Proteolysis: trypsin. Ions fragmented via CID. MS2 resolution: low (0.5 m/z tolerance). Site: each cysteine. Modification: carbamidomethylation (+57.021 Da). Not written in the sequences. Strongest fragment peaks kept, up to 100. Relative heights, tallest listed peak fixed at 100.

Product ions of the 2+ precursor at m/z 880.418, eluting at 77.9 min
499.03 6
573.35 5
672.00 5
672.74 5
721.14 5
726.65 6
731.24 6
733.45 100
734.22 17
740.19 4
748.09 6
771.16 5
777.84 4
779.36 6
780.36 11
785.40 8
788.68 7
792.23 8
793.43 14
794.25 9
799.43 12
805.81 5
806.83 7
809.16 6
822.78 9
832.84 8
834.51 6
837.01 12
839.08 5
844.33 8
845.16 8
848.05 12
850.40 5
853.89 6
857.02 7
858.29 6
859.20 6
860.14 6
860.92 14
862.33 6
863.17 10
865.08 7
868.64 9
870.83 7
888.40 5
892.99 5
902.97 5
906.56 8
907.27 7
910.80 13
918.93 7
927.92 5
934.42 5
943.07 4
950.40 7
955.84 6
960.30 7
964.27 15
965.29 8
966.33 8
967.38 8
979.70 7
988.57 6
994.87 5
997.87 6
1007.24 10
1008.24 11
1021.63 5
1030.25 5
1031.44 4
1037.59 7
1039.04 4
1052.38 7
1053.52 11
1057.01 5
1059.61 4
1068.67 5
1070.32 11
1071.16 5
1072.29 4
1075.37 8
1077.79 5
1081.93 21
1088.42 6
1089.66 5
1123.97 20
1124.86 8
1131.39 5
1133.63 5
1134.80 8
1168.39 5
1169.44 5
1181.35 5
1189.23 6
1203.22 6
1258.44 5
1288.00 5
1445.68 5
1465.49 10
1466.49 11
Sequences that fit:
1. FFPEAFDYAELDPAK, 0.98
Modifications: none
Intensity explained: 20%
Bonds covered: 5 of 14
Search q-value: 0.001
Labelled peaks:
906.56,y8
1021.63,y9
1465.49,y13
733.45,y13^2
1088.42,b9
1445.68,b12
888.40,y8-18
1070.32,b9-18
1071.16,b9-18 13C
1466.49,y13 13C